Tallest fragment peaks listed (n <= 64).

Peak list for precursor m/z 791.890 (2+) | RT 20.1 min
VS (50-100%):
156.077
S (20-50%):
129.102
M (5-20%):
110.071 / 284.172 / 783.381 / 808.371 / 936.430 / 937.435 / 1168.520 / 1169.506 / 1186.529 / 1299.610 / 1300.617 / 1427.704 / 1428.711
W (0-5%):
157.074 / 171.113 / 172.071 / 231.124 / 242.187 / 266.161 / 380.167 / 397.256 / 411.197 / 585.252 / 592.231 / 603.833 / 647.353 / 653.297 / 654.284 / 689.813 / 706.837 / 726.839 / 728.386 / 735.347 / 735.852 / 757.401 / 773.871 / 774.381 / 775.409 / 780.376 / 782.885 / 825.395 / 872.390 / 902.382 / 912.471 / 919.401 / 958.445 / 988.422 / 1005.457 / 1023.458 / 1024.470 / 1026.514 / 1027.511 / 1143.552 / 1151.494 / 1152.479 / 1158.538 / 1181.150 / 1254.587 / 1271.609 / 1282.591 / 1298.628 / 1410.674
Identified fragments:
y1: 156.077
y2: 284.172
y3: 397.256
y5: 647.353
y6: 775.409
y7: 912.471
y8: 1026.514
y11: 1298.628
y12^2: 706.837
y13^2: 735.347
b2: 171.113
b8: 808.371
b9: 936.430
b10: 1023.458
b11: 1186.529
b12: 1299.610
b13: 1427.704
y2-H2O: 266.161
y6-H2O: 757.401
y13-NH3^2: 726.839
b5-H2O: 411.197
b7-H2O: 653.297
b7-NH3: 654.284
b9-NH3: 919.401
b10-H2O: 1005.457
b11-H2O: 1168.520
b11-NH3: 1169.506
b11-NH3^2: 585.252
b12-NH3: 1282.591
b13-NH3: 1410.674
a8: 780.376
a12: 1271.609
precursor-H2O^2: 782.885
precursor-NH3^2: 783.381
internal GN: 172.071
internal LK: 242.187
internal QNH: 380.167
Imm-H: 110.071
y13^2 isotope: 735.852
b9 isotope: 937.435
y8 isotope: 1027.511
b12 isotope: 1300.617
b13 isotope: 1428.711
Ranking:
- LGNGSQNHQSYLKH (near certain)
Mods: none
Chemical formula: C67H103N23O22
Theoretical neutral mass: 1581.7648 Da
Matched intensity: 82%
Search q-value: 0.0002
Cleavage: one end was not made by the enzyme
Order not fixed by the main ion series: G4-Q6

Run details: The specimen is from Prevotella intermedia ATCC 25611 = DSM 20706. The sample: strain: ATCC 25611; medium: brain-heart infusion and tryptic soy broth with hemin, vitamin K and cysteine; time: 24 h growth. The proteins underwent trypsin digestion. Recorded on Orbitrap Fusion Lumos.